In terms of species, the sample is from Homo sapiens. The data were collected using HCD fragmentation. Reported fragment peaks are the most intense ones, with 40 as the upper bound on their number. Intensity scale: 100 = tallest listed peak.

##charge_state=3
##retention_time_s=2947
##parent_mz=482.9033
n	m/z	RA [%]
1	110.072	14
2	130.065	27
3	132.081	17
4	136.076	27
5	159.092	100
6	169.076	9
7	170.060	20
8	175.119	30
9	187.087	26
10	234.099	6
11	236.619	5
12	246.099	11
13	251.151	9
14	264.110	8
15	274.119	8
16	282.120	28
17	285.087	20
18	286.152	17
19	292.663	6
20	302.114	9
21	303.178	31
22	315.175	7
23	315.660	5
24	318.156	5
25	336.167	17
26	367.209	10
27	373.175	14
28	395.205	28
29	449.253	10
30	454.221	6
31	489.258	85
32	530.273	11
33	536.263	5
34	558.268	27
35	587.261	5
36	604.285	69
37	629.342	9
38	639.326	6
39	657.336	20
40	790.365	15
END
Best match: GSHLYVWDWQR
How sure: near certain, 99%
Other possibilities: none close
Calculated monoisotopic mass: 1445.6840 Da; Bonds covered: 8 of 10; Protein: Methanethiol oxidase (SELENBP1, Q13228); Location: 225-235; Protein's organism: Homo sapiens; Observed mass: 1445.688 Da; Stretches of unproven order: G1-H3
Labelled peaks:
imm H	110.072
imm Y	136.076
imm W	159.092
y1	175.119
y3-NH3^2	236.619
int HL	251.151
b3-H2O	264.110
int WD-CO	274.119
b3	282.120
y2-NH3	286.152
int WD	302.114
y2	303.178
a4	367.209
b4	395.205
y3	489.258
a5	530.273
b5	558.268
y4-NH3	587.261
y4	604.285
a6	629.342
b6-H2O	639.326
b6	657.336
y5	790.365